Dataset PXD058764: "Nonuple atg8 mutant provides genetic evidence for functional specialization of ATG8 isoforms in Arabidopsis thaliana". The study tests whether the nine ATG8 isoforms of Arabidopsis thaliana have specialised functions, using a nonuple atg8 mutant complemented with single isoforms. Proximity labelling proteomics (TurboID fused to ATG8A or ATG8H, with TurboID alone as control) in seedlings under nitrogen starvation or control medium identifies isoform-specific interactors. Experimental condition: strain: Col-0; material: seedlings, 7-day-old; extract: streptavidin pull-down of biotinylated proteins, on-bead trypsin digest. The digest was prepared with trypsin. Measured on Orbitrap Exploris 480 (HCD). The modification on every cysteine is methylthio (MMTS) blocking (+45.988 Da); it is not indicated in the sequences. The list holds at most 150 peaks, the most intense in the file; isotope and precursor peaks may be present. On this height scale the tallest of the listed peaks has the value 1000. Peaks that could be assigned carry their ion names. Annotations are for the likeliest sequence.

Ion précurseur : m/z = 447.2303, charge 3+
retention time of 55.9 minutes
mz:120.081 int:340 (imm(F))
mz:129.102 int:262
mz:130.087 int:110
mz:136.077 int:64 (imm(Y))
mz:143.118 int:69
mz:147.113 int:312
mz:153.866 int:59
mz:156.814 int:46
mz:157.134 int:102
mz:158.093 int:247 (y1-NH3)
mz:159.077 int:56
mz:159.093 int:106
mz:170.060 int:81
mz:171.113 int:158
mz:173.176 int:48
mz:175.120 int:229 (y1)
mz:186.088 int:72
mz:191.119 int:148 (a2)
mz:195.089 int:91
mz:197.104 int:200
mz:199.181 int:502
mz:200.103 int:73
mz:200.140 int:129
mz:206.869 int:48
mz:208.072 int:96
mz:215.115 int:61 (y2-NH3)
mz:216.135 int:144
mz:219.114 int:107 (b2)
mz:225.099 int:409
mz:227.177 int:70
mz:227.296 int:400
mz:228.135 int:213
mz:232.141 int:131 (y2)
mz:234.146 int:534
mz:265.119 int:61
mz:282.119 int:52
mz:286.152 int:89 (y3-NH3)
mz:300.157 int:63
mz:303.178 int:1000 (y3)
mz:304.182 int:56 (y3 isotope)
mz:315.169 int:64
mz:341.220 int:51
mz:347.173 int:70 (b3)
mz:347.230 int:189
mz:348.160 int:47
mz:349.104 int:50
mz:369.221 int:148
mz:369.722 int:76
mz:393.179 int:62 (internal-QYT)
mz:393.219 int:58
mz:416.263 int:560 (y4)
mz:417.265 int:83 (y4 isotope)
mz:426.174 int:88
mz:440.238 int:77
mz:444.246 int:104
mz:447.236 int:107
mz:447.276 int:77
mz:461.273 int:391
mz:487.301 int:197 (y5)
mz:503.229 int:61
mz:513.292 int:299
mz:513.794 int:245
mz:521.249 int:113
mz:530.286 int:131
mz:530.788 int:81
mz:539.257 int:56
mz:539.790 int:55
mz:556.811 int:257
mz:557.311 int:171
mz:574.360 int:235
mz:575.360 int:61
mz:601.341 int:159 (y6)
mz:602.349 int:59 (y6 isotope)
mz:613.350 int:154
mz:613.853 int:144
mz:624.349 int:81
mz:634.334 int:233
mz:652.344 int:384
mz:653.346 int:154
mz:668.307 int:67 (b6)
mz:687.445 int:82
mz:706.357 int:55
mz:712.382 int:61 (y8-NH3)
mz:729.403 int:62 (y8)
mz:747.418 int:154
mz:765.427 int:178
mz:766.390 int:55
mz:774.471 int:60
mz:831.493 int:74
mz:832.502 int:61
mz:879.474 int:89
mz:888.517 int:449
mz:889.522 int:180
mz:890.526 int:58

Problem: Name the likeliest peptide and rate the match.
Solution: FAQYTGANAIAGR
ID confidence: 99%

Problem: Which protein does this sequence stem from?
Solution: Small ribosomal subunit protein uS2z (RPSaA, Q08682), residues 94 to 106 (not unique: other genes encoding it, 1).

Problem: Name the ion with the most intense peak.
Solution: mz=303.178; ion=y3; description=the last 3 residues (AGR), charge 1+